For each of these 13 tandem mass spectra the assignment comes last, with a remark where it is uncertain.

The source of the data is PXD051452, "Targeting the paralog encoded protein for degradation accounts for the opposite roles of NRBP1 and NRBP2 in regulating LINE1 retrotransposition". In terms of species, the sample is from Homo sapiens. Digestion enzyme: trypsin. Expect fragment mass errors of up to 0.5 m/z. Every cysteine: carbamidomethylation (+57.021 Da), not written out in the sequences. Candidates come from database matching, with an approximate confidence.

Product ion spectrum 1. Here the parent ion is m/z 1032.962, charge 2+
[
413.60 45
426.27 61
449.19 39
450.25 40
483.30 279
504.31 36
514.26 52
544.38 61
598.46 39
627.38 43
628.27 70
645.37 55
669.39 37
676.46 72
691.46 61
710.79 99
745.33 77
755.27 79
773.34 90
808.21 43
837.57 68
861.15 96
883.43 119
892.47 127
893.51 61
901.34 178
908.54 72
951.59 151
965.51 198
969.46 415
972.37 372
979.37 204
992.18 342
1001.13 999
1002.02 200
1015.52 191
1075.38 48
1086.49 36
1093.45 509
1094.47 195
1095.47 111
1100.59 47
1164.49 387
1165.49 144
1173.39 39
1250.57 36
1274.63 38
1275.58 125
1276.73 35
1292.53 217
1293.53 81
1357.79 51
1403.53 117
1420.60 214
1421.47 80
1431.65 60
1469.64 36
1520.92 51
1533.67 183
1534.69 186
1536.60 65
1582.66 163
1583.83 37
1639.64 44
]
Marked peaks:
| m/z | ion |
|---|---|
| 426.27 | y4 |
| 483.30 | y5 |
| 598.46 | y6 |
| 892.47 | y8 |
| 979.37 | y9 |
| 1093.45 | y11 |
| 1164.49 | y12 |
| 1292.53 | y13 |
| 1420.60 | y14 |
| 710.79 | y14^2 |
| 1533.67 | y15 |
| 645.37 | b6 |
| 773.34 | b7 |
| 901.34 | b8 |
| 972.37 | b9 |
| 1086.49 | b11 |
| 1582.66 | b15 |
| 1639.64 | b16 |
| 1075.38 | y11-H2O |
| 1274.63 | y13-H2O |
| 1275.58 | y13-NH3 |
| 1403.53 | y14-NH3 |
| 514.26 | b5-H2O |
| 627.38 | b6-H2O |
| 628.27 | b6-NH3 |
| 755.27 | b7-H2O |
| 883.43 | b8-H2O |
| 504.31 | a5 |
| 745.33 | a7 |
| 893.51 | y8+i |
| 1094.47 | y11+i |
| 1165.49 | y12+i |
| 1276.73 | y13-NH3+i |
| 1293.53 | y13+i |
| 1421.47 | y14+i |
| 1534.69 | y15+i |
| 1583.83 | b15+i |
Best hit: TPM[+15.9949]SVLQQAGGSMM[+31.9898]DGPGPR
Chance of being right: 45%
Alternatives: TPM[+15.9949]SVLQQAGGSM[+31.9898]MDGPGPR (prob. 45%); something unlisted (prob. 10%)

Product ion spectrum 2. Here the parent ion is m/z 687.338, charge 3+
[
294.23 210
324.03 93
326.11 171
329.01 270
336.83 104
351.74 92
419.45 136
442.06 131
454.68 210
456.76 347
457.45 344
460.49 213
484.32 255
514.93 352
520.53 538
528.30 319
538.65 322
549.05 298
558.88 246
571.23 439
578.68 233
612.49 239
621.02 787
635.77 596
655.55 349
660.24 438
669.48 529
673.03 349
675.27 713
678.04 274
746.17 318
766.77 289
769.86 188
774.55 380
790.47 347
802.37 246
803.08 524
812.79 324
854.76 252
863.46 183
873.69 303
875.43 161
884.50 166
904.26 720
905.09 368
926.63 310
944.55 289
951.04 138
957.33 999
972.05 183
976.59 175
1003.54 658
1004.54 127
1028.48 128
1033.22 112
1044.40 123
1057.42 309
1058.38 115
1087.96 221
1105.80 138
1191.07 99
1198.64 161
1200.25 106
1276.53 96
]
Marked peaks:
| m/z | ion |
|---|---|
| 294.23 | y2 |
| 457.45 | y3 |
| 528.30 | y4 |
| 675.27 | y5 |
| 790.47 | y6 |
| 904.26 | y7 |
| 1003.54 | y8 |
| 558.88 | y9^2 |
| 944.55 | b8 |
| 1057.42 | b9 |
| 578.68 | b10^2 |
| 635.77 | b11^2 |
| 766.77 | b13^2 |
| 802.37 | b14^2 |
| 957.33 | b16^2 |
| 905.09 | y7+i |
| 1004.54 | y8+i |
| 1058.38 | b9+i |
Best hit: RLEDLSE[+14.0157]SIVNDFAYM[+15.9949]K
Chance of being right: 50%
Alternatives: RLE[+14.0157]DLSESIVNDFAYM[+15.9949]K (prob. 25%); RLED[+14.0157]LSESIVNDFAYM[+15.9949]K (prob. 5%); R[+14.0157]LEDLSESIVNDFAYM[+15.9949]K (prob. 5%)

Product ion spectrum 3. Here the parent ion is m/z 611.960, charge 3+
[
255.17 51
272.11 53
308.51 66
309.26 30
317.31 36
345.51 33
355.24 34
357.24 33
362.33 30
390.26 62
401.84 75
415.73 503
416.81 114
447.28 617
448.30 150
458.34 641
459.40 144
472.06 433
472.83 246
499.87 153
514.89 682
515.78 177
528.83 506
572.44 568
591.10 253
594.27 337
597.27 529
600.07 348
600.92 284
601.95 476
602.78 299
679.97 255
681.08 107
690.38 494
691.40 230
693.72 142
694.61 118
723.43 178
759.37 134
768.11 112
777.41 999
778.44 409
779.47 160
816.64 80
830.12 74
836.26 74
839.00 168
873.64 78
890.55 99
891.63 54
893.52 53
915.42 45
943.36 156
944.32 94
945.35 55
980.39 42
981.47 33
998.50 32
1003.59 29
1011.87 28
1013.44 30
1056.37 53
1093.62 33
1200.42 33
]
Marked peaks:
| m/z | ion |
|---|---|
| 272.11 | y2 |
| 472.06 | y4 |
| 723.43 | y12^2 |
| 401.84 | b7^2 |
| 915.42 | b8 |
| 458.34 | b8^2 |
| 255.17 | y2-NH3 |
| 355.24 | y3-H2O |
Best hit: DDREAQSICERVTPR with an M+2 precursor
Chance of being right: 45%
Alternatives: EDSHPFDLGLYNEAVK (prob. 5%); something unlisted (prob. 50%)

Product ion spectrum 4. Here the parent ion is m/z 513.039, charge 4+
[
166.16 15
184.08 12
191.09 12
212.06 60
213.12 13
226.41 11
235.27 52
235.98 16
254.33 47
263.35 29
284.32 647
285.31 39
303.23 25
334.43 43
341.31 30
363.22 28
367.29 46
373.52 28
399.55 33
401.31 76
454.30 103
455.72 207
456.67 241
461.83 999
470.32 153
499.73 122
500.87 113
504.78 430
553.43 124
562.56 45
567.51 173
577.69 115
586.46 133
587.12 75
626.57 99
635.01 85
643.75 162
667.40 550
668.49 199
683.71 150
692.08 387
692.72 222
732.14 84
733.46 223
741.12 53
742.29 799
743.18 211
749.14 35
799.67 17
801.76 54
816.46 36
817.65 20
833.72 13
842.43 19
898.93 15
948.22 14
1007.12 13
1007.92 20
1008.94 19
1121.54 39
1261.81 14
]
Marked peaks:
| m/z | ion |
|---|---|
| 470.32 | y4 |
| 567.51 | y5 |
| 284.32 | y5^2 |
| 401.31 | y7^2 |
| 586.46 | y10^2 |
| 643.75 | y11^2 |
| 692.08 | y12^2 |
| 461.83 | y12^3 |
| 749.14 | y13^2 |
| 499.73 | y13^3 |
| 367.29 | b3 |
| 454.30 | b4 |
| 553.43 | b5 |
| 667.40 | b6 |
| 334.43 | b6^2 |
| 742.29 | b13^2 |
| 668.49 | b6+i |
Best hit: RPISVNPNEIKPHPPTPR
Chance of being right: 99%

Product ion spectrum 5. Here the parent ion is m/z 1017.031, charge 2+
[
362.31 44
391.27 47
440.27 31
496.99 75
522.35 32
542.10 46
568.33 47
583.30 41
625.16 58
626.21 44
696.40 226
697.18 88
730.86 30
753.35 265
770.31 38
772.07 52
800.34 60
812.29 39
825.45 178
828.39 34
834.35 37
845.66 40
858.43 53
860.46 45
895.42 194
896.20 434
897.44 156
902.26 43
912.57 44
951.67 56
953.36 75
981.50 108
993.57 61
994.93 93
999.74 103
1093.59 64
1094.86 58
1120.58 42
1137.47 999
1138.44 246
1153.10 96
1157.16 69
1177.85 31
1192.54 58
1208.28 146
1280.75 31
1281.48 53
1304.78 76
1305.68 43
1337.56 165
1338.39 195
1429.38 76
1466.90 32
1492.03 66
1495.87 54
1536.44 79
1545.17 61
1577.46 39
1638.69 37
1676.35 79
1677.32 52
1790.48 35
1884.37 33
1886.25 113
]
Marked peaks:
| m/z | ion |
|---|---|
| 825.45 | y7 |
| 1137.47 | y10 |
| 496.99 | b4 |
| 625.16 | b5 |
| 753.35 | b6 |
| 1208.28 | b10 |
| 1638.69 | b14-H2O |
| 896.20 | y8 or b7 |
| 1138.44 | y10+i |
Best hit: EETHQKE[+14.0157]IKALYTATEK
Chance of being right: 25%
Alternatives: something unlisted (prob. 75%)

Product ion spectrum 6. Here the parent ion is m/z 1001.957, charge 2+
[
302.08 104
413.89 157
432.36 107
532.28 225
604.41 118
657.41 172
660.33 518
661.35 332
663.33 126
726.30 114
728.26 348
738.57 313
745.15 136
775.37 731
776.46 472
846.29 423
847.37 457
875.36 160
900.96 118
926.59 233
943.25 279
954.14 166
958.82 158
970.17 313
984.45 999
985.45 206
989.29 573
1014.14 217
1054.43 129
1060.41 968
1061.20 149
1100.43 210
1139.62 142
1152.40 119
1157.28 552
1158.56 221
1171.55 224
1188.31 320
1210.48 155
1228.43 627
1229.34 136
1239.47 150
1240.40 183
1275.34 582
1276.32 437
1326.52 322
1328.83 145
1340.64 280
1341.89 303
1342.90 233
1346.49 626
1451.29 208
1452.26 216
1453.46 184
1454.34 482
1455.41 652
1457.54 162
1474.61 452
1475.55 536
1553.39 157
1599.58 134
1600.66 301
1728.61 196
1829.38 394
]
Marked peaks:
| m/z | ion |
|---|---|
| 532.28 | y4 |
| 660.33 | y5 |
| 775.37 | y6 |
| 846.29 | y7 |
| 989.29 | y8 |
| 1060.41 | y9 |
| 1188.31 | y10 |
| 1275.34 | y11 |
| 1346.49 | y12 |
| 1474.61 | y13 |
| 657.41 | b6 |
| 728.26 | b7 |
| 943.25 | b9 |
| 1014.14 | b10 |
| 1157.28 | b11 |
| 1228.43 | b12 |
| 1599.58 | b15 |
| 1171.55 | y10-NH3 |
| 1457.54 | y13-NH3 |
| 1210.48 | b12-H2O |
| 776.46 | y6+i |
| 1229.34 | b12+i |
| 1276.32 | y11+i |
Best hit: DAQDVQASQAE[+14.0157]ADQQQTR
Chance of being right: 90%

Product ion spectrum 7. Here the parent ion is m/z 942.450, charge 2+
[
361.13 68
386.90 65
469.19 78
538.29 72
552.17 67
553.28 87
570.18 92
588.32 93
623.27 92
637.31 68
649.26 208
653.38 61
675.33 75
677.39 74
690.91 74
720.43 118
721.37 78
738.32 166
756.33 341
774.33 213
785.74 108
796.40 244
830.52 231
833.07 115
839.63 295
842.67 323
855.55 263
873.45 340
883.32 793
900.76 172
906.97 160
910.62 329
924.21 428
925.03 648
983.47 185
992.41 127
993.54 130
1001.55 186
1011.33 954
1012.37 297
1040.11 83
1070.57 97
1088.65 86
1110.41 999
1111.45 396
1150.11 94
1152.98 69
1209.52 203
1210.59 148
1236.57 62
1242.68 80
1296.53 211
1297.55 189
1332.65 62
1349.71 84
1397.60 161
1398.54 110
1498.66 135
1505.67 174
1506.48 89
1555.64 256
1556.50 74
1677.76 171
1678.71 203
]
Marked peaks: no assignments
Best hit: none found

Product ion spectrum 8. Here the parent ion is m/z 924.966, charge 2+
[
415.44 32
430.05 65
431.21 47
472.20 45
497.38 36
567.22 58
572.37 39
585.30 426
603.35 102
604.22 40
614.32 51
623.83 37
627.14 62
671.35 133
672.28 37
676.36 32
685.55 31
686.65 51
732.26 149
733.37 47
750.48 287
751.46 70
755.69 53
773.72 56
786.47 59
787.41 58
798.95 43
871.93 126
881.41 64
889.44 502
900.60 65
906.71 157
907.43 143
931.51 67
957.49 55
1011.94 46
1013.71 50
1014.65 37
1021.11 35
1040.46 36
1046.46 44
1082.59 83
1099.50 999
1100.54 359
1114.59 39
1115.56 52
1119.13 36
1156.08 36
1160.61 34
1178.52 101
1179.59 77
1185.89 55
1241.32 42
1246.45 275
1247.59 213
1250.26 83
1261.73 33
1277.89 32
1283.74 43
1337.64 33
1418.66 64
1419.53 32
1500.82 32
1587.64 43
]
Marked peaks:
| m/z | ion |
|---|---|
| 430.05 | y4 |
| 614.32 | y6 |
| 671.35 | y7 |
| 931.51 | y9 |
| 1099.50 | y11 |
| 1246.45 | y12 |
| 623.83 | y12^2 |
| 1418.66 | y14 |
| 603.35 | b5 |
| 750.48 | b6 |
| 1178.52 | b10 |
| 1587.64 | b15 |
| 1082.59 | y11-NH3 |
| 585.30 | b5-H2O |
| 732.26 | b6-H2O |
| 1160.61 | b10-H2O |
| 604.22 | b5+i |
| 672.28 | y7+i |
| 751.46 | b6+i |
| 1100.54 | y11+i |
| 1179.59 | b10+i |
| 1247.59 | y12+i |
Best hit: [+42.0106]-LFQTAFPAPYGPSPASR
Chance of being right: 85%
Alternatives: something unlisted (prob. 15%)

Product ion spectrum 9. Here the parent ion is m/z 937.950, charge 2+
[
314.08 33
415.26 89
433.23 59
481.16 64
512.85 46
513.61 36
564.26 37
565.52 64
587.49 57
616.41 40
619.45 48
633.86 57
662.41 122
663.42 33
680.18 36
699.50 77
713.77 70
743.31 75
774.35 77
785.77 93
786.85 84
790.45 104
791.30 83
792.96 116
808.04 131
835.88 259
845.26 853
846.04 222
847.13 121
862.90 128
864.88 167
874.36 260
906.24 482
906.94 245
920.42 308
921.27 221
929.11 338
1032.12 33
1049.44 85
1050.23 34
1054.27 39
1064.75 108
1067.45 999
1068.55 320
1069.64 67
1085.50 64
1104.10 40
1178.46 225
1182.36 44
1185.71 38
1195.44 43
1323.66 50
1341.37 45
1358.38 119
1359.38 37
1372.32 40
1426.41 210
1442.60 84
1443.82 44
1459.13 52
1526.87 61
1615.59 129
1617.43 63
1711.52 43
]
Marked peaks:
| m/z | ion |
|---|---|
| 1067.45 | y8 |
| 1195.44 | y9 |
| 1358.38 | y10 |
| 845.26 | y13^2 |
| 680.18 | b6 |
| 1182.36 | b10 |
| 1615.59 | b13 |
| 864.88 | b14^2 |
| 433.23 | y3-NH3 |
| 1049.44 | y8-H2O |
| 1178.46 | y9-NH3 |
| 1442.60 | y11-NH3 |
| 835.88 | y13-H2O^2 |
| 662.41 | b6-H2O |
| 790.45 | y6-NH3 or b7-H2O |
| 929.11 | precursor-H2O^2 |
| 663.42 | b6-H2O+i |
| 1068.55 | y8+i |
| 1359.38 | y10+i |
Best hit: ADTQTYQPYNKDW[+3.9949]IK
Chance of being right: 85%
Alternatives: something unlisted (prob. 15%)

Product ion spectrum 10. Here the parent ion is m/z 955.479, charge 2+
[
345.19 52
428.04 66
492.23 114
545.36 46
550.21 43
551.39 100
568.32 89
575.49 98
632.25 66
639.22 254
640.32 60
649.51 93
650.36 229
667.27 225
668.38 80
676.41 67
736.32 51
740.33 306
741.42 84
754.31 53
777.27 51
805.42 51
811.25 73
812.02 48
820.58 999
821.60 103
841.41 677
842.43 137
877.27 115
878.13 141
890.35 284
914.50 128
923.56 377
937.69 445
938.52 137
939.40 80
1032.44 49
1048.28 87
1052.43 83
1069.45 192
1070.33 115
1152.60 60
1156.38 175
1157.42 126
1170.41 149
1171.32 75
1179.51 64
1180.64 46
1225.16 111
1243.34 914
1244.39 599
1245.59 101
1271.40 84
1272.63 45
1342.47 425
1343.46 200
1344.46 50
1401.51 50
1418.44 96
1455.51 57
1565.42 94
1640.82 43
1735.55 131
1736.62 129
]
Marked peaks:
| m/z | ion |
|---|---|
| 345.19 | y3 |
| 492.23 | y4 |
| 1156.38 | y9 |
| 1243.34 | y10 |
| 1342.47 | y11 |
| 1455.51 | y12 |
| 820.58 | y14^2 |
| 877.27 | y15^2 |
| 568.32 | b6 |
| 667.27 | b7 |
| 754.31 | b8 |
| 1418.44 | b13 |
| 1565.42 | b14 |
| 1735.55 | b16 |
| 811.25 | y14-H2O^2 |
| 550.21 | b6-H2O |
| 650.36 | b7-NH3 |
| 736.32 | b8-H2O |
| 1401.51 | b13-NH3 |
| 639.22 | a7 |
| 668.38 | b7+i |
| 1157.42 | y9+i |
| 1244.39 | y10+i |
| 1343.46 | y11+i |
| 1736.62 | b16+i |
Best hit: GVNPSLVSW[+31.9898]LTTMM[+15.9949]GLR
Chance of being right: 80%
Alternatives: GVNPSLVSW[+31.9898]LTTM[+15.9949]MGLR (prob. 5%); something unlisted (prob. 15%)

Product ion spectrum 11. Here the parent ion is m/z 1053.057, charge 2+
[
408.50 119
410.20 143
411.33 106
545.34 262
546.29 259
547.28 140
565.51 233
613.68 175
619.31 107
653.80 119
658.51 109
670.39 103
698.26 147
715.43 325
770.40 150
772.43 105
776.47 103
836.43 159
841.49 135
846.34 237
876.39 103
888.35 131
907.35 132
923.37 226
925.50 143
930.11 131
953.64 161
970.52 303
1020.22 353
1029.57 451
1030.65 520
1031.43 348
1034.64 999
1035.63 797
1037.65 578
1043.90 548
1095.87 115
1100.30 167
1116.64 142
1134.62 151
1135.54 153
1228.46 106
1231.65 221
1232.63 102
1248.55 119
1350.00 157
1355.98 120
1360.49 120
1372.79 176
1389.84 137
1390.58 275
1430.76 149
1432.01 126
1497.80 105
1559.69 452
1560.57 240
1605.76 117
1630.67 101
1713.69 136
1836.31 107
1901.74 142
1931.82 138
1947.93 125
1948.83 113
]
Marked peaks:
| m/z | ion |
|---|---|
| 545.34 | y5 |
| 1134.62 | y11 |
| 1389.84 | y14 |
| 1605.76 | y16 |
| 1947.93 | y19 |
| 715.43 | b6 |
| 970.52 | b9 |
| 1231.65 | b12 |
| 1430.76 | b14 |
| 1559.69 | b15 |
| 1372.79 | y14-NH3 |
| 698.26 | b6-NH3 |
| 953.64 | b9-NH3 |
| 1029.57 | a10 or y10-H2O |
| 1116.64 | a11 or y11-H2O |
| 1043.90 | precursor-H2O^2 |
| 1232.63 | b12+i |
| 1560.57 | b15+i |
| 1948.83 | y19+i |
Best hit: RLQTSEAALSSSQAEVASLR with an M+1 precursor
Chance of being right: 85%
Alternatives: something unlisted (prob. 15%)

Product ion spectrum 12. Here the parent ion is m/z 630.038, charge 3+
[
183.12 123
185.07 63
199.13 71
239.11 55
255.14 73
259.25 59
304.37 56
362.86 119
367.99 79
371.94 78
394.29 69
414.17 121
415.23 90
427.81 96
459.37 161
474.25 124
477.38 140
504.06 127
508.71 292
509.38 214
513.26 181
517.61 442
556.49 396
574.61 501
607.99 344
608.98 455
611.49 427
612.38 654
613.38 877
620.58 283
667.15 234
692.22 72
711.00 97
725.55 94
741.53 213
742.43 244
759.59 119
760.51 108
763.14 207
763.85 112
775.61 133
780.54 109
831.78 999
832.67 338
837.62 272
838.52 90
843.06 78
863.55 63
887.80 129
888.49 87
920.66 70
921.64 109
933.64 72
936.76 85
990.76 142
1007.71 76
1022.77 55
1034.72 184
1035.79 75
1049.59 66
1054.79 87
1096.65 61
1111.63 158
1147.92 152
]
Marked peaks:
| m/z | ion |
|---|---|
| 459.37 | y5 |
| 556.49 | y6 |
| 613.38 | y7 |
| 741.53 | y8 |
| 427.81 | y9^2 |
| 1054.79 | y11 |
| 711.00 | y14^2 |
| 831.78 | y16^2 |
| 921.64 | b8 |
| 1034.72 | b9 |
| 1147.92 | b10 |
| 574.61 | b10^2 |
| 667.15 | b12^2 |
| 843.06 | b16^2 |
| 1035.79 | b9+i |
Best hit: [+26.0157]-TVLQRPLSLIQGPPGTGK
Chance of being right: 75%
Alternatives: something unlisted (prob. 25%)

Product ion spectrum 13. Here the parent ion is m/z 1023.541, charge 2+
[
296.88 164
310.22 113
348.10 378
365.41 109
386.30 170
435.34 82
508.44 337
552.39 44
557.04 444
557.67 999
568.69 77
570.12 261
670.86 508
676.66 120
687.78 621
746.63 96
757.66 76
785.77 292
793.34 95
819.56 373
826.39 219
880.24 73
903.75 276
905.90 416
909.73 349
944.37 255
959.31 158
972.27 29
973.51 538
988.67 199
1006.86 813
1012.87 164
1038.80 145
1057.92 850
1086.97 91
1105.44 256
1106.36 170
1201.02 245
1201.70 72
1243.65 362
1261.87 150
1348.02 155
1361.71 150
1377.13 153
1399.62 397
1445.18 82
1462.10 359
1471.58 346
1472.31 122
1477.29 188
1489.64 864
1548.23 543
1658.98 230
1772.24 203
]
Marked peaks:
| m/z | ion |
|---|---|
| 557.67 | y5 |
| 670.86 | y6 |
| 785.77 | y7 |
| 1201.02 | y12 |
| 1348.02 | y13 |
| 1548.23 | y15 |
| 959.31 | y18^2 |
| 386.30 | b3 |
| 903.75 | b8 |
| 1261.87 | b12 |
| 1377.13 | b13 |
| 1038.80 | y10-H2O |
| 552.39 | b5-H2O |
Best hit: EE[+14.0157]LLAEFGSGTLDLPALTR
Chance of being right: 50%
Alternatives: E[+14.0157]ELLAEFGSGTLDLPALTR (prob. 35%); something unlisted (prob. 15%)